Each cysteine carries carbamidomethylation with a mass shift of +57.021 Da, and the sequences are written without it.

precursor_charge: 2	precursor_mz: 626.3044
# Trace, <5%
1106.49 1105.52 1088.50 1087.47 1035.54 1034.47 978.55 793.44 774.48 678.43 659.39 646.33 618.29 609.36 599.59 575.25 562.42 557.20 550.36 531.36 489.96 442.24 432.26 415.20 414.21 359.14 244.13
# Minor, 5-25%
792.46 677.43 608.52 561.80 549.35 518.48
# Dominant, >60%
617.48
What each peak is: 442.24 b4-H2O+, 518.48 y9++, 531.36 y5-H2O+, 549.35 y5+, 550.36 y5+ isotope, 557.20 b5-H2O+, 561.80 y10++, 575.25 b5+, 617.48 parent-H2O++, 659.39 y6-H2O+, 677.43 y6+, 678.43 y6+ isotope, 774.48 y7-H2O+, 792.46 y7+, 793.44 y7+ isotope, 1034.47 b9+, 1035.54 y9+, 1087.47 b10-H2O+
Leading candidate: ESGWDKPSFAK
Chance of being right: 99%
Chemical formula: C57H82N14O18; Calculated mass: 1250.5932 Da; Intensity explained: 81%; Bond coverage: 6 of 10; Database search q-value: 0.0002; Organism: Mycobacterium tuberculosis; Precursor neutral mass: 1250.594 Da; Order not shown by the fragments: G3-W4, P7-F9, A10-K11

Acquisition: The sample originates from Mycobacterium tuberculosis variant bovis BCG. The sample: strain: BCG; material: membrane vesicles; extract: SDS-PAGE in-gel tryptic digest. Cleaved with trypsin. The mass spectrometer was LTQ Orbitrap Velos Pro. MS2 resolution: low (0.5 m/z tolerance).